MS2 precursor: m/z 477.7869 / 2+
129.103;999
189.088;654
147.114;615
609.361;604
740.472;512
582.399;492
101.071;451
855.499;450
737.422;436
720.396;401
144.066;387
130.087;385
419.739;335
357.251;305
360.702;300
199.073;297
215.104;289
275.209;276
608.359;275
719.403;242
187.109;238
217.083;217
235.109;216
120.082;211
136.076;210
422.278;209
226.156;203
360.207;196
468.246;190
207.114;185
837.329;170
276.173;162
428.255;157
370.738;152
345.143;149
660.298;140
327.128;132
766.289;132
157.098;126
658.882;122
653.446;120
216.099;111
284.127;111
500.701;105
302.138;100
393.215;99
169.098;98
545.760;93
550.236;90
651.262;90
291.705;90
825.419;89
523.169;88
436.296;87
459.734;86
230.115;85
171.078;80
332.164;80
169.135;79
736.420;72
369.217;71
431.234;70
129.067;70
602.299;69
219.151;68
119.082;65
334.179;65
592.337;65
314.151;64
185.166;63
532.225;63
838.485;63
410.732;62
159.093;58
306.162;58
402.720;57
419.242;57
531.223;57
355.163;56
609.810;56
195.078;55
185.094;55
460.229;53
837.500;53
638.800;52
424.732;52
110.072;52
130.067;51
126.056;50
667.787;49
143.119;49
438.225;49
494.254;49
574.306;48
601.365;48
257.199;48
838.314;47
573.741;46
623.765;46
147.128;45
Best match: VDSAPKPIK
Estimated confidence: 99%
Next best: none
Monoisotopic mass: 953.5546 Da
Precursor mass error: +4.9 ppm
Explained intensity: 35%
Bond coverage: 6 of 8
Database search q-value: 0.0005
From protein: Large ribosomal subunit protein bL12 (rplL, A0A8S0WEH6)
Taxon: Acididesulfobacillus acetoxydans
Measured neutral mass: 953.559 Da
Termini: one end was not made by the enzyme
Interpreted peaks:
y1-H2O	129.10
y1-NH3	130.09
y1	147.11
a2	187.11
b2	215.10
b3-H2O	284.13
y5(2+)	291.71
b3	302.14
b4-H2O	355.16
y3	357.25
y7(2+)	370.74
y8-H2O(2+)	419.24
y8-NH3(2+)	419.74
y8(2+)	428.26
int PKPI	436.30
y5	582.40
y6	653.45
y7	740.47
y8-H2O	837.50
y8-NH3	838.49
y8	855.50

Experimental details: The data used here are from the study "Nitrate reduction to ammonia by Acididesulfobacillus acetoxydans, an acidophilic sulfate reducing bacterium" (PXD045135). Species sampled: Acididesulfobacillus acetoxydans. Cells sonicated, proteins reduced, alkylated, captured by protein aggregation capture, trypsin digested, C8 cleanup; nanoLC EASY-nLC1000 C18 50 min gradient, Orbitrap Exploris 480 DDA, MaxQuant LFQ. The sample: strain: DSM 29876; material: cells; medium: anoxic basal medium with glycerol and yeast extract; time: mid-exponential phase; treatment: sulfate as electron acceptor (20 mM sulfate). Digestion was done with trypsin. The peptide ions were fragmented by HCD; the mass spectrometer was Orbitrap Exploris 480.